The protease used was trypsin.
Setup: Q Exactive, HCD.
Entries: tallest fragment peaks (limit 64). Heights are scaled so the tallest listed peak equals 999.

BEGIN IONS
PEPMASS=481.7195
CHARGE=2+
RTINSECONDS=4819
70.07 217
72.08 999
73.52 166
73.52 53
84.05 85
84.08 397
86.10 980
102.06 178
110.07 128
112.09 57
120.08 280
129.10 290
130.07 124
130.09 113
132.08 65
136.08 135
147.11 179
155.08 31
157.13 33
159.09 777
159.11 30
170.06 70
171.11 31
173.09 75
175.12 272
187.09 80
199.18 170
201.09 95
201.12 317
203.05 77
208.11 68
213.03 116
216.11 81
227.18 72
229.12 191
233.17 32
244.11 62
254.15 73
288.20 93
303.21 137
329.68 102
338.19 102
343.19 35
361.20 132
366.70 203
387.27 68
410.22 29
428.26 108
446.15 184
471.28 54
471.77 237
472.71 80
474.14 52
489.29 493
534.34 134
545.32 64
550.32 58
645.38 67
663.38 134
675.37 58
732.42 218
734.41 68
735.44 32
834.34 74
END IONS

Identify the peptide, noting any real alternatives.
C[Pyro-carbamidomethyl]SGWWRK (90%)

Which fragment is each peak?
84.08 is imm. K-NH3, 112.09 is imm. R-NH3, 129.10 is y(1)-H2O, 130.09 is y(1)-NH3, 147.11 is y(1), 159.09 is imm. W, 203.05 is a(2), 213.03 is b(2)-H2O, 303.21 is y(2), 329.68 is y(4)-NH3^2, 338.19 is y(4)^2, 366.70 is y(5)^2, 410.22 is y(6)^2, 446.15 is a(4), 471.28 is y(3)-H2O, 472.71 is prec-H2O^2, 474.14 is b(4), 489.29 is y(3), 675.37 is y(4)

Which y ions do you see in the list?
y1, y2, y3, y4, y5 and y6.